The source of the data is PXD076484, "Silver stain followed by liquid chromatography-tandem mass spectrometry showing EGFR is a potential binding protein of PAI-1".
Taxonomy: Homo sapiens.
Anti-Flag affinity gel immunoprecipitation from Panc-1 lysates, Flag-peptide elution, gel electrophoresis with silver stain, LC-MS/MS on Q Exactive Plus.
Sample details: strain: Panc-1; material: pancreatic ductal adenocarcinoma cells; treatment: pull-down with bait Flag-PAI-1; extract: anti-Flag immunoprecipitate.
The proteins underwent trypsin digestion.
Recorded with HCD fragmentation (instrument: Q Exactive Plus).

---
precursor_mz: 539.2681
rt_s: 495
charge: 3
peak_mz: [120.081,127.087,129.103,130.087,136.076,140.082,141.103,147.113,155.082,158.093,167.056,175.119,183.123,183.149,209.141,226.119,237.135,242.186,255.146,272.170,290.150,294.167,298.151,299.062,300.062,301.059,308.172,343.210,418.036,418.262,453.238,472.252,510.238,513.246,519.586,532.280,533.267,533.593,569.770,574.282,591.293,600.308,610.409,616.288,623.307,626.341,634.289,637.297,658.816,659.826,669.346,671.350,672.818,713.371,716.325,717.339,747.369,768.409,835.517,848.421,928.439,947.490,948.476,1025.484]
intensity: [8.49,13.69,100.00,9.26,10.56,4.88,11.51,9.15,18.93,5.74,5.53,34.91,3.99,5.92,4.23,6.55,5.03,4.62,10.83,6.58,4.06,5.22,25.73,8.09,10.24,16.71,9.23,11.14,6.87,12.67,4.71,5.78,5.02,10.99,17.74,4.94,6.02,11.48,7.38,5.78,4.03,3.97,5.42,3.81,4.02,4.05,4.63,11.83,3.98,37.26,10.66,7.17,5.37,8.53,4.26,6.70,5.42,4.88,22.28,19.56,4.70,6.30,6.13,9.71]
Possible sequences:
* (+26.02)-RDHRPPC(+57.02)AQEAPR (80%)
Assignments: y1 = 175.119 | y2 = 272.170 | y3 = 343.210 | y4 = 472.252 | y5 = 600.308 | y6 = 671.350 | y8 = 928.439 | y9 = 1025.484 | y9^2+ = 513.246 | y10^2+ = 591.293 | y11^2+ = 659.826 | y12^2+ = 717.339 | b1 = 183.123 | b2 = 298.151 | b10^2+ = 637.297 | b11^2+ = 672.818 | y1-17 = 158.093 | y2-17 = 255.146 | b4-17 = 574.282 | precursor-18^3+ = 533.267 | precursor-17^3+ = 533.593